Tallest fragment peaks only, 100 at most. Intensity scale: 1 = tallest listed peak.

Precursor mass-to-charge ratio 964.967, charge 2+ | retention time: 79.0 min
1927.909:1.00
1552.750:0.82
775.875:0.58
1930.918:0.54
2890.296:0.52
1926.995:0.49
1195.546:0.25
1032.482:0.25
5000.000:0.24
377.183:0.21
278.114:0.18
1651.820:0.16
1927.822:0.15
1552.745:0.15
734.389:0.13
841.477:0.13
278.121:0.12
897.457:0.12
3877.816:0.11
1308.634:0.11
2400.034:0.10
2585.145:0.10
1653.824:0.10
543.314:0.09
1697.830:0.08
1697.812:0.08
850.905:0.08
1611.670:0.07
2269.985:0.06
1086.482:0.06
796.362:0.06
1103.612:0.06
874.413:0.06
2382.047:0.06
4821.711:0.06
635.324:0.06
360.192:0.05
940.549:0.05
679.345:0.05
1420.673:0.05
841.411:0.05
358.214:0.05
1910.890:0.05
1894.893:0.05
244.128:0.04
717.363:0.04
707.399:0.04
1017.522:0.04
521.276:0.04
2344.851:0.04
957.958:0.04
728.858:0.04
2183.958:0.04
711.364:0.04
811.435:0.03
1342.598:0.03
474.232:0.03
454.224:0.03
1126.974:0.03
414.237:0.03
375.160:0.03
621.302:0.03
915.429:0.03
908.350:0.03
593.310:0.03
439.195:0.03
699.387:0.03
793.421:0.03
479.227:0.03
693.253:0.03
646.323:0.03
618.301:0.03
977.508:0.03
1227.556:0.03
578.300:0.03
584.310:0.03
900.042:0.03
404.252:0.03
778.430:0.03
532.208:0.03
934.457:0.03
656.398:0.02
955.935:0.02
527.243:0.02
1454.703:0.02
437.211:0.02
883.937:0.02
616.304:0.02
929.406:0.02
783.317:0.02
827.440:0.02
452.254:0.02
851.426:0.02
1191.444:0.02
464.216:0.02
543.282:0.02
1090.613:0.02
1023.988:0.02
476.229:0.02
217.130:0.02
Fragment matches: 874.413: y(6), 1032.482: y(8) +GT, 1195.546: y(9) +Y, 1308.634: y(10) +I, 1552.750: y(12) +PF, 1651.820: y(13) +V, 278.114: b(2) +YN, 377.183: b(3) +V, 474.232: b(4) +P, 621.302: b(5) +F, 734.389: b(6) +I, 897.457: b(7) +Y, 479.227: y(7)-H2O^2, 717.363: b(6)-NH3, 593.310: a(5), 358.214: internal PFI, 521.276: internal PFIY, 578.300: internal PFIYG, 679.345: internal PFIYGT
Putative IDs:
1. YNVPFIYGTYQC(cam)YLK (confidence 0.99)
Monoisotopic mass: 1927.9179 Da
Matched intensity: 28%
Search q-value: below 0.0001
Residues whose order the peaks leave open: Y1-N2, G8-T9, Y10-K15
Looks chimeric with: EFMTDSIYVGQLPADIK (2+), giving 543.314: y(5), 656.398: y(6), 841.477: y(8), 940.549: y(9), 1086.482: b(9), 1103.612: y(10), 1552.745: b(14)

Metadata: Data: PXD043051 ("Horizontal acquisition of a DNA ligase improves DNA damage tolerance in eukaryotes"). Sample: Adineta vaga. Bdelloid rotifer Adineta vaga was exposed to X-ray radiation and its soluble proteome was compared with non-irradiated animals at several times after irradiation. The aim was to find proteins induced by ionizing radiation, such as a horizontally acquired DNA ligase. Sample conditions: material: whole animal soluble protein extract. The digest was prepared with trypsin. The instrument used was timsTOF Pro.